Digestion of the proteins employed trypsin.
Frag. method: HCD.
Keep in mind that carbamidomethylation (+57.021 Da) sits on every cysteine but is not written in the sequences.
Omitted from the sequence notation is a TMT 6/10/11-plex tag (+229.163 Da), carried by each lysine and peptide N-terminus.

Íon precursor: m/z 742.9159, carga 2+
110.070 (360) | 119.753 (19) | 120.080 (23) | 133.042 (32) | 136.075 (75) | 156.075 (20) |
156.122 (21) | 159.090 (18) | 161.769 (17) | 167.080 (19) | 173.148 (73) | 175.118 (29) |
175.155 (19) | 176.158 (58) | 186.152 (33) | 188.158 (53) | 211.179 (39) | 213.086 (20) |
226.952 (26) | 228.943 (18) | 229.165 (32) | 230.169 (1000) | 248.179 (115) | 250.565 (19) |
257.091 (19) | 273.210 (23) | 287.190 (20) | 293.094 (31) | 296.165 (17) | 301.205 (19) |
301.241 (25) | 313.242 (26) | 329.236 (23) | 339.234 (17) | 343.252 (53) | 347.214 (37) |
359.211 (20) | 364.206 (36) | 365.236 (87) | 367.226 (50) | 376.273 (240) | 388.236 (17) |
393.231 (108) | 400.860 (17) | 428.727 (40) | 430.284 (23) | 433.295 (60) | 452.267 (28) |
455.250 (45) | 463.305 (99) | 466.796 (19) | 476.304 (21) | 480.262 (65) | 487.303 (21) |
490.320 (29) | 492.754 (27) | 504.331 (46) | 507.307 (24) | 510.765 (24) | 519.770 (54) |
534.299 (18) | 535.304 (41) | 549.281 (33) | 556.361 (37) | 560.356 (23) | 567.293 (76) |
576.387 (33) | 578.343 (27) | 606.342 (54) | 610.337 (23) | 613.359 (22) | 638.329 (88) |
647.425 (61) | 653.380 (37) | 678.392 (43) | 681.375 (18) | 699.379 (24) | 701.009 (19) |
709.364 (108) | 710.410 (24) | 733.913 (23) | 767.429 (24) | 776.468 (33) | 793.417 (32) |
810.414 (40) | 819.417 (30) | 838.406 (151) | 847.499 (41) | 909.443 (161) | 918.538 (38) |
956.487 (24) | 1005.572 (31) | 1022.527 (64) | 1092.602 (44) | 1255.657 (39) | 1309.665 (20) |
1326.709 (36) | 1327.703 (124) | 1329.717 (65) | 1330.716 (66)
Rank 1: YSSAAEAISK
ID confidence: 0.99
Elemental formula: C60[13C]8H111N13[15N]2O21 | Intensity explained: 50% | Backbone bonds with an ion: 9 of 9
Interpreted peaks: 376.273: y1; 463.305: y2; 576.387: y3; 647.425: y4; 776.468: y5; 847.499: y6; 918.538: y7; 1005.572: y8; 1092.602: y9; 393.231: b1; 480.262: b2; 567.293: b3; 638.329: b4; 709.364: b5; 838.406: b6; 909.443: b7; 1022.527: b8; 549.281: b3-18; 365.236: a1; 452.267: a2; 610.337: a4; 681.375: a5; 810.414: a6; 733.913: parent-18^2+; 136.075: Y immonium; 230.169: tag ion